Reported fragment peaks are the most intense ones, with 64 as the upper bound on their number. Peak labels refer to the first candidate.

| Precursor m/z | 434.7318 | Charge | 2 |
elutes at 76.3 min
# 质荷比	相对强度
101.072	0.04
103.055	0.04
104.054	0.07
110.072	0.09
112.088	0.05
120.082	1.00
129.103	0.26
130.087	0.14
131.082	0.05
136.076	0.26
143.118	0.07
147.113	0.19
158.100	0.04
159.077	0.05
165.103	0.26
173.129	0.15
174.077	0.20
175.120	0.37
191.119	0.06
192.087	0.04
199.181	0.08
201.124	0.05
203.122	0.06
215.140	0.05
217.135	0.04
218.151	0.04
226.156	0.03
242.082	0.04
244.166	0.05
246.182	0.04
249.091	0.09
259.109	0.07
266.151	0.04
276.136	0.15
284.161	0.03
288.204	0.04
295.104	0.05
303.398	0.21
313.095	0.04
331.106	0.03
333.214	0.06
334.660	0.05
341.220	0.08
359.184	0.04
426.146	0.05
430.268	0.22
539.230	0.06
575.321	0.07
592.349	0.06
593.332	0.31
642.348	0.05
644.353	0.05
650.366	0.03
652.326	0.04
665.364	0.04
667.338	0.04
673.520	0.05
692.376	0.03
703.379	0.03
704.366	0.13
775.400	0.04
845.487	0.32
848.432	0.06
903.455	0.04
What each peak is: imm(Q) = 101.072, imm(F) = 120.082, y1-H2O = 129.103, y1-NH3 = 130.087, imm(Y) = 136.076, y1 = 147.113, y2 = 246.182, b2-NH3 = 259.109, int(PSV-H2O) = 266.151, b2 = 276.136, int(PSV) = 284.161, y3 = 333.214, y4 = 430.268, y5-H2O = 575.321, y5 = 593.332, y6-H2O = 703.379, y6-NH3 = 704.366
Possible sequences:
1. FQYPSVK 0.90
PTMs: none
Chemical formula: C42H61N9O11
Precursor error: -0.0 ppm
Intensity explained: 46%
Bond coverage: 5 of 6
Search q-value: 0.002
Order taken from the database: F1-Q2

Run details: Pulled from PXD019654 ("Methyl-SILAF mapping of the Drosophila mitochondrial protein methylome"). The sample was sourced from Drosophila melanogaster. Proteins were subjected to digestion with trypsin. MS2 fragmentation method: HCD.